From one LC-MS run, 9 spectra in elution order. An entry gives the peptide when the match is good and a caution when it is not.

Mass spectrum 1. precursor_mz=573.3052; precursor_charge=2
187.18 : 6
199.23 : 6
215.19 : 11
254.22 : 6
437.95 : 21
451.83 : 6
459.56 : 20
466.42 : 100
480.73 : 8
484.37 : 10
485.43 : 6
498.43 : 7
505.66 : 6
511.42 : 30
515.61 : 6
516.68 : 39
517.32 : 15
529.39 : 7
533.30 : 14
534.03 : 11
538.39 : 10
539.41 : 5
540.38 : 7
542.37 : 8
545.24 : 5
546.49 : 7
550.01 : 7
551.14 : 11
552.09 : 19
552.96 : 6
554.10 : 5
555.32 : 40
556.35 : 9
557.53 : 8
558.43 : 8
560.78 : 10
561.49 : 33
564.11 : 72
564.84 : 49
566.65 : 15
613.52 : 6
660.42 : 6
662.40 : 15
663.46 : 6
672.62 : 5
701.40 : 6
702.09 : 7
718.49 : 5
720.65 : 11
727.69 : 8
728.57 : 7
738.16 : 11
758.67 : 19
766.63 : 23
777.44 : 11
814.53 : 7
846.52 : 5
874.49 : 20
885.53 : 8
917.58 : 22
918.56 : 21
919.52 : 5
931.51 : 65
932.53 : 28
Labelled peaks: 187.18 a2 | 215.19 b2 | 254.22 b3-H2O | 437.95 y8^2 | 466.42 y9^2 | 484.37 b5 | 516.68 y10^2 | 533.30 y5 | 564.11 prec-H2O^2 | 662.40 y6 | 663.46 y6 M+1 | 777.44 y7 | 874.49 y8 | 931.51 y9 | 932.53 y9 M+1
Interpretation: ITGPN[+0.9840]EVTVSK
Estimated probability: 98%
Mods: deamidation on N5
Precursor error: -1.5 ppm
Observed mass: 1144.596 Da

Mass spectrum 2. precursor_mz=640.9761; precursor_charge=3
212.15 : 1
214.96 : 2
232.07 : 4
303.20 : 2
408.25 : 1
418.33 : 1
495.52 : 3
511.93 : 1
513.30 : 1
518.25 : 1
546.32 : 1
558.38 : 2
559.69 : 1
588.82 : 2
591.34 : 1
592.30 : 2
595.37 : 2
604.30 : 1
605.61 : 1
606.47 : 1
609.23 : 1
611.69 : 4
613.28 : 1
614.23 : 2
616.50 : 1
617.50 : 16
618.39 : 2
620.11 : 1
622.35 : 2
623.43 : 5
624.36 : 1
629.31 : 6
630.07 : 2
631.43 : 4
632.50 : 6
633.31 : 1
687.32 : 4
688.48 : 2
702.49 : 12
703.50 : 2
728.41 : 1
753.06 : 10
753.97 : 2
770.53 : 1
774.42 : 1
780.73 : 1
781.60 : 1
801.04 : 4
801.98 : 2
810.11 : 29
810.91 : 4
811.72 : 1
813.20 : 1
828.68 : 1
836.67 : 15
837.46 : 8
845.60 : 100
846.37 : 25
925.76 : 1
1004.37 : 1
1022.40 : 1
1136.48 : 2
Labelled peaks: 232.07 b2 | 595.37 y11^2 | 614.23 b6-NH3 | 617.50 y17^3 | 631.43 b6 | 687.32 y7 | 688.48 y7 M+1 | 702.49 y13^2 | 753.06 y14^2 | 801.04 y15-H2O^2 | 810.11 y15^2 | 836.67 y16-H2O^2 | 845.60 y16^2
Interpretation: AC[+57.0215]ANTITAE[+14.0157]C[+57.0215]KPGDTIGK
Estimated probability: 65%
Close rivals: AC[+57.0215]ANTITAEC[+57.0215]K[+14.0157]PGDTIGK [15%]; AC[+57.0215]ANTITAEC[+57.0215]KPGD[+14.0157]TIGK [10%]
Observed mass: 1919.906 Da

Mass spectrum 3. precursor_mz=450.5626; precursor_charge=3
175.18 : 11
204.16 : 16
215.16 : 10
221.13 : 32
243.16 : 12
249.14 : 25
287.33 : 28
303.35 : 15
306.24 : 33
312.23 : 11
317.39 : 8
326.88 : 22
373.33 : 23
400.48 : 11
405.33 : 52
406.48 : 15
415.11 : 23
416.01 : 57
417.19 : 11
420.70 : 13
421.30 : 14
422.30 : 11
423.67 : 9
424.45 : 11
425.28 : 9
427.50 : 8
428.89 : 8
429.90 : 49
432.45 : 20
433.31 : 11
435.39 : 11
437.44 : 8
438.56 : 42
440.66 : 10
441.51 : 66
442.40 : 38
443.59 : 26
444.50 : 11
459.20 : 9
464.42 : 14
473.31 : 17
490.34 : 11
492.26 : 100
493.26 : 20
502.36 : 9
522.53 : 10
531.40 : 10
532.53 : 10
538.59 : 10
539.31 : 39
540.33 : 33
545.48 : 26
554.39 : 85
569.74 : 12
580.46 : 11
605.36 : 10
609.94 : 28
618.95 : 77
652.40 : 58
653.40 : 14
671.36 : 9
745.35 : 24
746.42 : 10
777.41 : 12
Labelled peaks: 175.18 y1 | 215.16 a2 | 243.16 b2 | 287.33 b5^2 | 306.24 y2 | 373.33 b7^2 | 405.33 y3 | 406.48 y3 M+1 | 429.90 b8^2 | 473.31 b9^2 | 490.34 y9^2 | 492.26 y4 | 493.26 y4 M+1 | 554.39 y10^2 | 605.36 y5 | 618.95 y11^2 | 745.35 b7 | 746.42 b7 M+1 | 777.41 y7
Interpretation: IEKSN[+0.9840]GDLSVMR
Estimated probability: 95%
Mods: deamidation on N5
Precursor error: +0.2 ppm
Observed mass: 1348.666 Da

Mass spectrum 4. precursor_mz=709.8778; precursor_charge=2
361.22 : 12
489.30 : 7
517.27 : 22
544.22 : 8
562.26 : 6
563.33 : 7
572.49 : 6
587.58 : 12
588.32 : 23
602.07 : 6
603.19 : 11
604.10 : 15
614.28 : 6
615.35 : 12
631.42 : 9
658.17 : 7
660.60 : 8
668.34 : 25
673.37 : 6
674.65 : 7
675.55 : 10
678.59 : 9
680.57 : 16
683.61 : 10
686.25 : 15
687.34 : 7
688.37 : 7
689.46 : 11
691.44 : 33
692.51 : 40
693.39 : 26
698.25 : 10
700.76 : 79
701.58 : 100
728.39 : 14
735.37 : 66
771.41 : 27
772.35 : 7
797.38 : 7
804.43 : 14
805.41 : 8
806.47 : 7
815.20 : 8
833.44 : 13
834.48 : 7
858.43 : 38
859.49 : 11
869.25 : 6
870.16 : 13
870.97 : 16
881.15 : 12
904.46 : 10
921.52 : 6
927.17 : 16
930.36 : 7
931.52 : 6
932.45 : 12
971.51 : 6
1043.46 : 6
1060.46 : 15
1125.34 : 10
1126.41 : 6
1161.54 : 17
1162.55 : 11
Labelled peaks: 489.30 y4 | 604.10 y5 | 615.35 b5 | 673.37 y6-H2O | 691.44 y6 | 700.76 prec-H2O^2 | 728.39 b6 | 797.38 b7-H2O | 804.43 y7 | 805.41 y7 M+1 | 930.36 b8 | 932.45 y8 | 1060.46 y9 | 1161.54 y10 | 1162.55 y10 M+1
Interpretation: [+57.0215]-SLTQQISDLQTK
Estimated probability: 70%
Observed mass: 1417.741 Da

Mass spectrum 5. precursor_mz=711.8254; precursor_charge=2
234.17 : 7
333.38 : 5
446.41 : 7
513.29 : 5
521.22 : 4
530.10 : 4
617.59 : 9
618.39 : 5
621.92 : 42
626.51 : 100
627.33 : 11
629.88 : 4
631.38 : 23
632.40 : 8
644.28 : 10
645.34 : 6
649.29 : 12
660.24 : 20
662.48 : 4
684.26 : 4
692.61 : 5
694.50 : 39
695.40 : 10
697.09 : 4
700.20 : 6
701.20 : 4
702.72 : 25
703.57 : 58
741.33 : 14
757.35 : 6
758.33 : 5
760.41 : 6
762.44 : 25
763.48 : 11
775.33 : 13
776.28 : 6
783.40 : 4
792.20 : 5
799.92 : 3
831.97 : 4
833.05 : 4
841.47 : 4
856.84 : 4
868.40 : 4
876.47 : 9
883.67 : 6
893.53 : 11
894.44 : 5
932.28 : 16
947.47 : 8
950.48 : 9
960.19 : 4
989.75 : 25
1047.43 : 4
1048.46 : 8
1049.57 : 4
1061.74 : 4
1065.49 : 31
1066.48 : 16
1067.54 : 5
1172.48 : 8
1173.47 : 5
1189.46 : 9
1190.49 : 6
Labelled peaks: 234.17 y2 | 446.41 y4 | 513.29 b5-NH3 | 530.10 b5 | 626.51 y11^2 | 631.38 y6 | 632.40 y6 M+1 | 644.28 b6-NH3 | 702.72 prec-H2O^2 | 762.44 y7 | 763.48 y7 M+1 | 775.33 b7-NH3 | 776.28 b7-NH3 M+1 | 792.20 b7 | 876.47 y8-NH3 | 893.53 y8 | 894.44 y8 M+1 | 950.48 y9 | 1047.43 y10-H2O | 1048.46 y10-NH3 | 1049.57 y10-NH3 M+1 | 1065.49 y10 | 1066.48 y10 M+1 | 1172.48 b11-NH3 | 1173.47 b11-NH3 M+1 | 1189.46 b11 | 1190.49 b11 M+1
Interpretation: GNWN[+0.9840]GMMGQLVSK
Estimated probability: 98%
Mods: deamidation on N4
Precursor error: -4.9 ppm
Observed mass: 1421.636 Da

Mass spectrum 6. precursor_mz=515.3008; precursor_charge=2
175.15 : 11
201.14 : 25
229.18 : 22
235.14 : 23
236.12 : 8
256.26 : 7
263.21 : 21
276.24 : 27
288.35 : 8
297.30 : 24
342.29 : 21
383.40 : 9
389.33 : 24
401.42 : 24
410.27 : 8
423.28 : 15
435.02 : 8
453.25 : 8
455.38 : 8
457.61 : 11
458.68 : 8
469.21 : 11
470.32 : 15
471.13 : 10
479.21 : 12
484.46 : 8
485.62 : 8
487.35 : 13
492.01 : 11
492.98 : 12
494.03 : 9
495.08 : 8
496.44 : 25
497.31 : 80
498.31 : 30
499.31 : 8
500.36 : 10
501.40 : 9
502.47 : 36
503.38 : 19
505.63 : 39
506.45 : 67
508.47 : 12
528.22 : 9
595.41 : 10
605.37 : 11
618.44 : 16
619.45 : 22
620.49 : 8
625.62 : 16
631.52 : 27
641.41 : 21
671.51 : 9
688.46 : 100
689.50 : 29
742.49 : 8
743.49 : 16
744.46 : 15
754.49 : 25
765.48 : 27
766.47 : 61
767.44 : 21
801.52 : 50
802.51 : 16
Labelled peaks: 175.15 y1 | 201.14 a2 | 229.18 b2 | 276.24 y2 | 342.29 b3 | 389.33 y3 | 401.42 y7^2 | 502.47 y4 | 506.45 prec-H2O^2 | 631.52 y5 | 641.41 b6 | 688.46 y6 | 689.50 y6 M+1 | 754.49 b7 | 801.52 y7 | 802.51 y7 M+1
Interpretation: N[+0.9840]LLGEILTR
Estimated probability: 98%
Mods: deamidation on N1
Precursor error: +0.4 ppm
Observed mass: 1028.587 Da

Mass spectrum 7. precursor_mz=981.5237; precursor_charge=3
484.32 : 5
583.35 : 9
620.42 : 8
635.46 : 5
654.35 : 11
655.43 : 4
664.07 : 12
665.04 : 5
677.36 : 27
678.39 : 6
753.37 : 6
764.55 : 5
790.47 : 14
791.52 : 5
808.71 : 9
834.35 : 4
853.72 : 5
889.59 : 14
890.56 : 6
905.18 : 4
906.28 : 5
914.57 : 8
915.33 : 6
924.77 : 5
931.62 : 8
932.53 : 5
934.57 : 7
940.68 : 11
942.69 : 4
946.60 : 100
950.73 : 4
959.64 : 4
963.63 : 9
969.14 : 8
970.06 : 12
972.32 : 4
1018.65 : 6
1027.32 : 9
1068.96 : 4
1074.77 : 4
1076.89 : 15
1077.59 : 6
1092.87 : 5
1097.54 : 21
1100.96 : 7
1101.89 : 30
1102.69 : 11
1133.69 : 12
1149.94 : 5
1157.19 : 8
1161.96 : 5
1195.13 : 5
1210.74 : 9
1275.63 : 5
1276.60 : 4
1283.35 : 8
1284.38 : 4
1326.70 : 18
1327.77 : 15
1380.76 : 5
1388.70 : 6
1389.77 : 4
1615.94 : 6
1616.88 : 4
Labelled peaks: 620.42 y6 | 664.07 y13^2 | 677.36 y7 | 678.39 y7 M+1 | 790.47 y8 | 791.52 y8 M+1 | 889.59 y9 | 890.56 y9 M+1 | 914.57 b8-NH3 | 931.62 b8 | 932.53 b8 M+1 | 934.57 y18^2 | 1018.65 b19-H2O^2 | 1101.89 y11 | 1102.69 y11 M+1 | 1133.69 b21^2 | 1275.63 b12 | 1276.60 b12 M+1 | 1283.35 b24^2 | 1326.70 b25^2 or y13 | 1388.70 b13
Interpretation: LQDVFNTIGSEAIN[+0.9840]LPQIVVIGNQSSGK
Estimated probability: 50%
Close rivals: LQDVFNTIGSEAINLPQ[+0.9840]IVVIGNQSSGK [20%]; LQDVFN[+0.9840]TIGSEAINLPQIVVIGNQSSGK [5%]
Observed mass: 2941.549 Da

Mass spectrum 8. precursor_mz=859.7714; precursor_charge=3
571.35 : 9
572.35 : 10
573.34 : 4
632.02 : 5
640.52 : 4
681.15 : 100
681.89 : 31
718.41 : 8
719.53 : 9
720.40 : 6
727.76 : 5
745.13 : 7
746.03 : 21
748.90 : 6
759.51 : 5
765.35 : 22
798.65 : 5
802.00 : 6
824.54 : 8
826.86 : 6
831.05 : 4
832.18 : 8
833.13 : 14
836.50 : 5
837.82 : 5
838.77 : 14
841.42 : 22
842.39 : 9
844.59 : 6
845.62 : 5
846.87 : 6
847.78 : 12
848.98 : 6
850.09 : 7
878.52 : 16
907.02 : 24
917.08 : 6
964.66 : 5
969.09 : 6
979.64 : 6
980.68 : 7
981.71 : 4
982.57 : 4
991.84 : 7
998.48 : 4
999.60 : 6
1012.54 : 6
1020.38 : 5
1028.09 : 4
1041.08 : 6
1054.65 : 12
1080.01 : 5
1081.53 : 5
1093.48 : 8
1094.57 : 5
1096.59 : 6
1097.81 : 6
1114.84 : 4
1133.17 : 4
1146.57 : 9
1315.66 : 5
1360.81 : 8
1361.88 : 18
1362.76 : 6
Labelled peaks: 632.02 y12^2 | 748.90 y14^2 | 765.35 y7 | 798.65 y15^2 | 841.42 b15-H2O^2 | 878.52 y8 | 907.02 b16^2 | 1054.65 y19^2 | 1081.53 b9 | 1146.57 y21^2 | 1315.66 b11
Interpretation: [+57.0215]-VELAPWNDVFSPSSILPASFTSR
Estimated probability: 35%
Observed mass: 2576.292 Da

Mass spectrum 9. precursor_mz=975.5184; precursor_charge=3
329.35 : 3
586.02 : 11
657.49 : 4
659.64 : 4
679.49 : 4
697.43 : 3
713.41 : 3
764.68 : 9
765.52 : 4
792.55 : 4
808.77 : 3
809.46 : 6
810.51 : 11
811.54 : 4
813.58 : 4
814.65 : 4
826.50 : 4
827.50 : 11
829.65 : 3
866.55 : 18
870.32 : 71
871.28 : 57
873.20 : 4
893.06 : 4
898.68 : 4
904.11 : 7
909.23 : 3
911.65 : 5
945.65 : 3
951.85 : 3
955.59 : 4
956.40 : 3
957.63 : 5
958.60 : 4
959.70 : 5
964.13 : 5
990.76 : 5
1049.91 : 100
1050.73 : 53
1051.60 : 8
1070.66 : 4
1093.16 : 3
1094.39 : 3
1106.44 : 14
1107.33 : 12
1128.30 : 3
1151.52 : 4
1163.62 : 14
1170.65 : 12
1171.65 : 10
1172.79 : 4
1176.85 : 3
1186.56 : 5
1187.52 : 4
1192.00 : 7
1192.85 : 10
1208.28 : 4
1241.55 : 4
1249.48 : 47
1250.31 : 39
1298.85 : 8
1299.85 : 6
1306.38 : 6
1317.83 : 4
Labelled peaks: 586.02 y10^2 | 657.49 y5 | 764.68 y13^2 | 809.46 b8-H2O | 810.51 b8-NH3 | 811.54 b8-NH3 M+1 | 813.58 y7 | 827.50 b8 | 866.55 y23^3 | 870.32 y15^2 | 1049.91 y18^2 | 1106.44 y19^2 | 1163.62 y20^2 | 1170.65 y10 | 1171.65 y10 M+1 | 1186.56 b11 | 1187.52 b11 M+1 | 1249.48 y22^2 | 1298.85 y23^2 | 1317.83 y11
Interpretation: TNLVNGN[+0.9840]IYPVPNPLFPFLGVHFTPR
Estimated probability: 50%
Close rivals: TNLVN[+0.9840]GNIYPVPNPLFPFLGVHFTPR [35%]; TNLVNGNIYPVPN[+0.9840]PLFPFLGVHFTPR [5%]
Observed mass: 2923.533 Da

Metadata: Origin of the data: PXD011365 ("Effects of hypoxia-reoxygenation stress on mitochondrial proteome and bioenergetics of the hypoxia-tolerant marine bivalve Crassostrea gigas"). The sample was taken from Magallana gigas. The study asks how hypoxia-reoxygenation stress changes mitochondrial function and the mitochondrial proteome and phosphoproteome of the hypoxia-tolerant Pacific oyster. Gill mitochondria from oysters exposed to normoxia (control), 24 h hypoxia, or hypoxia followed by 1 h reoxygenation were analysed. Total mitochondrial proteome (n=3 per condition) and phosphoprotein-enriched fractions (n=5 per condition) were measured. Recorded for this sample: material: gill mitochondria; extract: phosphoprotein-enriched mitochondrial proteins. Proteins were digested with trypsin. Fragmentation mode: CID. Fragment masses are of low resolution, good to about 0.5 m/z.